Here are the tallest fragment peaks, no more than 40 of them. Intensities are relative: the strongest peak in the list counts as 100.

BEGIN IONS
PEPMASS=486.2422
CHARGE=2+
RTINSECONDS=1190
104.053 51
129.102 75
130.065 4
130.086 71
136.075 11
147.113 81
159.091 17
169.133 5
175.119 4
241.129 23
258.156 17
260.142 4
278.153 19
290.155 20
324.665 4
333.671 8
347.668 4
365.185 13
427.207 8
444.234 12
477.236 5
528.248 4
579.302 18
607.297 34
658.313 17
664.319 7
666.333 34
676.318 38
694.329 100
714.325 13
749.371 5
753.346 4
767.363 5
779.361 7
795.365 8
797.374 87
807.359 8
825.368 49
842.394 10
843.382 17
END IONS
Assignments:
y1 +K: 147.113
y2 +M: 278.153
y3 +S: 365.185
y4 +Y: 528.248
y5 +W: 714.325
b2 +TR: 258.156
b3 +W: 444.234
b4 +Y: 607.297
b5 +S: 694.329
b5^2: 347.668
b6 +M: 825.368
y1-H2O: 129.102
y1-NH3: 130.086
y2-H2O: 260.142
b2-NH3: 241.129
b3-NH3: 427.207
b5-H2O: 676.318
b6-H2O: 807.359
a4: 579.302
a5: 666.333
a6: 797.374
prec-H2O^2: 477.236
imm M: 104.053
imm Y: 136.075
imm W: 159.091
Plausible peptides: {"TRWYSMK": 0.99}
Mass error: +0.4 ppm; Intensity explained: 86%; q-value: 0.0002; Neutral mass: 970.470 Da; Order not shown by the fragments: T1-R2

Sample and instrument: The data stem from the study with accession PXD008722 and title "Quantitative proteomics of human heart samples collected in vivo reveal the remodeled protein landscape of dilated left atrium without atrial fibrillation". The sample was obtained from Homo sapiens. Sample conditions: material: right atrium biopsy; clinical group: mitral valve regurgitation; fraction: 11. enzyme=trypsin. The instrument was Q Exactive, and the fragmentation method was HCD.